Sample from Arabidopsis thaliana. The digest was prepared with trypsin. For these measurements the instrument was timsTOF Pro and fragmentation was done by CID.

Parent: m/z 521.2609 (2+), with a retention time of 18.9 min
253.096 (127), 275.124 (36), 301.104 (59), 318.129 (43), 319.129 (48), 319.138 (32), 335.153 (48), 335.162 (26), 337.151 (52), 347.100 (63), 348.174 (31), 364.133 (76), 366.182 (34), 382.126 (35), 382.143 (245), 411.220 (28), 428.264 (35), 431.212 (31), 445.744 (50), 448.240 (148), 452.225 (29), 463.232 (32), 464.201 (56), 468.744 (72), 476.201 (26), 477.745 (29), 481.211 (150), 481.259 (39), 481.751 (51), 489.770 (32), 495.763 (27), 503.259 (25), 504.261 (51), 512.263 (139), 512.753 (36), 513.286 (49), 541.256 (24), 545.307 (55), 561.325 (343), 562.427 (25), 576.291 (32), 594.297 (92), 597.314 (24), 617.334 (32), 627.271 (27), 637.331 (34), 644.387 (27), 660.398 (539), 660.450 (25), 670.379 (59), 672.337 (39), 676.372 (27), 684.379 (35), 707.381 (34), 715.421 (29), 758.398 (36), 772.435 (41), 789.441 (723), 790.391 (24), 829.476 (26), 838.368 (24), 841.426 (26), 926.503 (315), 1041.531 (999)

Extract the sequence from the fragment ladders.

The neutral mass is 1040.507 Da for the 2+ precursor at m/z 521.2609.

The y series is read from the C-terminus and starts from water plus a proton (19.018):
y2 335.153: +316.135 = a gap (could be C(+57.02) + R, in either order)
y3 448.240: +113.087 = L/I
y4 561.325: +113.085 = L/I
y5 660.398: +99.073 = V
y6 789.441: +129.043 = E
y7 926.503: +137.062 = H
MH+ - last y ion: 115.01 = D

b ladder (N-terminus first), start = proton (1.007):
b2 253.096: +252.089 = a gap (could be D + H, in either order)
b3 382.143: +129.047 = E
b4 481.211: +99.068 = V
b5 594.297: +113.086 = L/I
b6 707.381: +113.084 = L/I
From: last b ion; to: whole peptide (MH+ - H2O); difference: 316.12 = a gap (could be C(+57.02) + R, in either order)

Together the steps give DHEVLL[316.135 Da], with each open stretch written as its mass. Any L could be I.

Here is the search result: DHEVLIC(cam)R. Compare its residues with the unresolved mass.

- C(cam)R: calculated 316.132, observed 316.135
The peptide's calculated mass is 1040.507 Da.

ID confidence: very high
Explained peaks: b_2+ (253.096); y_2-NH3+ (318.129); y_2+ (335.153); HEV-H2O internal (348.174); b_3-H2O+ (364.133); HEV internal (366.182); b_3+ (382.143); y_3-NH3+ (431.212); y_3+ (448.240); b_4+ (481.211); parent-H2O++ (512.263); parent-NH3++ (512.753); y_4+ (561.325); b_5-H2O+ (576.291); b_5+ (594.297); y_5+ (660.398); b_6+ (707.381); y_6+ (789.441); y_7+ (926.503); parent+ (1041.531)